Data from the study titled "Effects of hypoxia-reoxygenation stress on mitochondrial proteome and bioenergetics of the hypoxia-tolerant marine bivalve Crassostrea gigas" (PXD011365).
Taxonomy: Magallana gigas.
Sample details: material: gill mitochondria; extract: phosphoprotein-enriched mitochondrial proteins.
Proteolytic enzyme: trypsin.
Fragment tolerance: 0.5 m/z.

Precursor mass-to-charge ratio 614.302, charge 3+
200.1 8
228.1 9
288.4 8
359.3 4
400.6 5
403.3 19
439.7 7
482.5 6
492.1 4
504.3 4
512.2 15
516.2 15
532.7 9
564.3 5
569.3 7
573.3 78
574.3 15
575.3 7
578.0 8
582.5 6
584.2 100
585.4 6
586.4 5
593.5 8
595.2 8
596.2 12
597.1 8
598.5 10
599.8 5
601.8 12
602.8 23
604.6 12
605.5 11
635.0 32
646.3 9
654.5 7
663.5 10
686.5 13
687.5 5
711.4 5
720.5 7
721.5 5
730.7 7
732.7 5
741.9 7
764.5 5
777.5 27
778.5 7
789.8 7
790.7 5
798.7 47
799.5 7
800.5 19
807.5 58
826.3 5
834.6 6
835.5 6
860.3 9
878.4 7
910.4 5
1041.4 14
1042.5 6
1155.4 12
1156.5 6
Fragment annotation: y3 +DLR 403.3, y4 +L 516.2, y5 +G 573.3, y6 +L 686.5, y7 +N 800.5, y8++ +Y 482.5, y9++ +T 532.7, y10++ +M 598.5, y13++ +DTA 741.9, y14++ +M 807.5, b2 +NI 228.1, b3 +M 359.3, b6 +DTA 646.3, b8 +MT 878.4, b8++ 439.7, b9 +Y 1041.4, b10 +N 1155.4, b11++ +L 635.0, b12++ +G 663.5, b14++ +LD 777.5, y14-H2O++ 798.7, b8-H2O 860.3, b9-H2O++ 512.2, b10-H2O++ 569.3, a2 200.1, y2 or b5++ 288.4, y5 M+1 574.3, y6 M+1 687.5, b9 M+1 1042.5, b10 M+1 1156.5
Proposed sequence: NIMDTAMTYNLGLDLR
Certainty: 99%
Modifications: none
Formula: C78H129N21O26S2
Monoisotopic mass: 1839.8859 Da
Intensity explained: 59%
Bond coverage: 11 of 15
Measured neutral mass: 1839.884 Da
Residues the ladder does not order: N1-I2, D4-A6, L15-R16